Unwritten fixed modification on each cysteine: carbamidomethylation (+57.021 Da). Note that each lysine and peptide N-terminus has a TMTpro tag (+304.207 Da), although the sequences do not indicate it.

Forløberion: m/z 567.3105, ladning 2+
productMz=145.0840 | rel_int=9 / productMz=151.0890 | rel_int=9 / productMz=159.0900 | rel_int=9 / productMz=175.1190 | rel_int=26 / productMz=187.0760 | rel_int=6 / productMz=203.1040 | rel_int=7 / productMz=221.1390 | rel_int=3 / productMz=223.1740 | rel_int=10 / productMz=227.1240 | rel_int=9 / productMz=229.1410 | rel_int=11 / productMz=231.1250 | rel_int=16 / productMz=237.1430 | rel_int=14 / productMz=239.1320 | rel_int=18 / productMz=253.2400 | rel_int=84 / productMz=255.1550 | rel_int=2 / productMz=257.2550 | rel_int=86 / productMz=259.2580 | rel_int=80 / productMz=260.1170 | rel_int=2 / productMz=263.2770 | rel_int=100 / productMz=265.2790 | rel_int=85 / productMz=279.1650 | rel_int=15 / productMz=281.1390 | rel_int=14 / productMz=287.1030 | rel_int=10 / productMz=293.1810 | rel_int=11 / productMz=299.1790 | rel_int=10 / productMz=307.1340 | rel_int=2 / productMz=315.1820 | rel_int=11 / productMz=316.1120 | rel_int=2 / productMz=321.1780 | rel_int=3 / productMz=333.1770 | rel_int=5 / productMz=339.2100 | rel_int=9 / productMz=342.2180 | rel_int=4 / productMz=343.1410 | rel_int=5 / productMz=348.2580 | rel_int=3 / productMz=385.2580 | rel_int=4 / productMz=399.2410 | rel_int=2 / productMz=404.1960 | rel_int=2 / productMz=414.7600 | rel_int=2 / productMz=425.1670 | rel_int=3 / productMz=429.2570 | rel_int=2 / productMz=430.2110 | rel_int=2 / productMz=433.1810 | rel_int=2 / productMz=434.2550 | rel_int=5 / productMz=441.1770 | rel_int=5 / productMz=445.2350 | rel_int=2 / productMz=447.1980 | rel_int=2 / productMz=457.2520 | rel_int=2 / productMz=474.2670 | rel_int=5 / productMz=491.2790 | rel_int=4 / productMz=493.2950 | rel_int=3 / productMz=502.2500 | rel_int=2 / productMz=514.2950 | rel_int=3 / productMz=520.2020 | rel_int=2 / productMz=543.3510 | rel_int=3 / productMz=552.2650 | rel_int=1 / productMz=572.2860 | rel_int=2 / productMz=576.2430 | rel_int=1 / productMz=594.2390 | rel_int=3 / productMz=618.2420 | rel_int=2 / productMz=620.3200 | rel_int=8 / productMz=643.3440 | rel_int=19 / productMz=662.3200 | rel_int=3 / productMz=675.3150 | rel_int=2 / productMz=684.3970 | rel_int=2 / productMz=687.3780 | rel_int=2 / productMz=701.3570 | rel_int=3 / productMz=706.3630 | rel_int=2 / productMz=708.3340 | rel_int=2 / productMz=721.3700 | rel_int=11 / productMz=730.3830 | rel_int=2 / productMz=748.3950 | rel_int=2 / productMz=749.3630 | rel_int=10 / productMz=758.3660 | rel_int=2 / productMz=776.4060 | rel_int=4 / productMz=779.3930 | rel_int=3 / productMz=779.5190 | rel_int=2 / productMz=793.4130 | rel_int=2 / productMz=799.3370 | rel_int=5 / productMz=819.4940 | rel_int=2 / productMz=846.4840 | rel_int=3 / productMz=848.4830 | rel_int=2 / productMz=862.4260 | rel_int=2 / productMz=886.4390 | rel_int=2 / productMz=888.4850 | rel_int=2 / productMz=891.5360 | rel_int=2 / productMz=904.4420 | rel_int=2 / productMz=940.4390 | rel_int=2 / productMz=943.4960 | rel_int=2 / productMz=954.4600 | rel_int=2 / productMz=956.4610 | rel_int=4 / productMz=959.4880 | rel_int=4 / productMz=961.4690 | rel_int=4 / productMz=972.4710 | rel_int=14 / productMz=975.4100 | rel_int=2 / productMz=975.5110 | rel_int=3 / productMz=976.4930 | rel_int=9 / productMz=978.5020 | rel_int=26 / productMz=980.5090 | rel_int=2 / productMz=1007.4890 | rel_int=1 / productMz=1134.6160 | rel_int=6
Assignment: ADEEIPR (confidence 0.55) or none of these (confidence 0.45)
Neutral mass: 1132.606 Da
Peaks accounted for: y1 = 175.1190 | a1 = 348.2580 | y3 = 385.2580 | b2 = 491.2790 | y4 = 514.2950 | b3 = 620.3200 | y5 = 643.3440 | a4 = 721.3700 | b4 = 749.3630 | y6 = 758.3660 | b6 = 959.4880

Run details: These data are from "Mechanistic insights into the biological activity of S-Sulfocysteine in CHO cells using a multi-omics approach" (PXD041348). Derived from Cricetulus griseus. Sample details: run type: fraction series; strain: CHO-K1 GS; material: cells; extract: tryptic peptides, high pH reversed-phase fraction; fraction: fraction 1. The sample was digested using trypsin. The instrument in this experiment was timsTOF Pro.